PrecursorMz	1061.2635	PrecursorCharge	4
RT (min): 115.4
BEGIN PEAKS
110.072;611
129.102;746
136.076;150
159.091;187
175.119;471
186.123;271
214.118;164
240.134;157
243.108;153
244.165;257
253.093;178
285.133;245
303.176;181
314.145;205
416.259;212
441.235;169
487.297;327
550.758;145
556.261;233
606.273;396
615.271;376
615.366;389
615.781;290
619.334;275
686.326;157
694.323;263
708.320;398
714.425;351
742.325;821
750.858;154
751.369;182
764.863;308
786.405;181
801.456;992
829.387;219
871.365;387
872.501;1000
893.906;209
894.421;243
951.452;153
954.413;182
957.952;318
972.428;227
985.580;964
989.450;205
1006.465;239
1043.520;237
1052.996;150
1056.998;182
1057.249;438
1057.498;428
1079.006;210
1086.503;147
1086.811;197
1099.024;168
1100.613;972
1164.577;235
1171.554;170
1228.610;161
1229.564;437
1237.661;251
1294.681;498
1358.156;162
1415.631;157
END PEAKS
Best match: FHRDADETKEWIEEKNQALNTDNYGHDLASVQALQR
Probability: 0.99
Could also be: -
Modified residues: none | Calculated mass: 4241.0162 Da | Precursor mass error: +2.0 ppm | Explained intensity: 83% | Backbone bonds with an ion: 29 of 35 | Source protein: Spectrin alpha chain, non-erythrocytic 1 (SPTAN1, Q13813) | Residues: 1238-1273 | Taxon: Homo sapiens | Residues the ladder does not order: F1-H2, A5-D6, N16-Q17, A18-L19, T21-D22, N23-Y24
Labelled peaks: {"Imm-H": 110.07, "Imm-Y": 136.08, "Imm-W": 159.09, "y1": 175.12, "int. NQ": 243.11, "int. HD": 253.09, "b2": 285.13, "y2": 303.18, "int. NQA": 314.15, "y3": 416.26, "b3": 441.24, "y4": 487.30, "b9^2+": 550.76, "b4": 556.26, "b10-H2O^2+": 606.27, "b10^2+": 615.27, "y5": 615.37, "y11^2+": 619.33, "b11^2+": 708.32, "y6": 714.43, "b6": 742.33, "b12^2+": 764.86, "y14^2+": 786.41, "y7": 801.46, "b13^2+": 829.39, "b7": 871.37, "y8": 872.50, "b14^2+": 893.91, "y16^2+": 894.42, "y17^2+": 951.45, "b8-H2O": 954.41, "b15^2+": 957.95, "b8": 972.43, "y9": 985.58, "b16-NH3^2+": 1006.47, "y19^2+": 1043.52, "precursor-NH3^4+": 1057.00, "precursor-NH3^4+ iso1": 1057.25, "precursor-NH3^4+ iso2": 1057.50, "b17^2+": 1079.01, "b27^3+": 1086.50, "y20-NH3^2+": 1099.02, "y10": 1100.61, "y21^2+": 1164.58, "y22^2+": 1228.61, "b10": 1229.56, "y11": 1237.66, "y12": 1294.68, "b11": 1415.63}

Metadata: Sample from Homo sapiens. Conditions of this sample: material: peripheral blood mononuclear cells; treatment: inflammatory stimulation plus dexamethasone; extract: nuclear proteins; method: Q Exactive LC-MS/MS. enzyme=trypsin. Fragmented by HCD.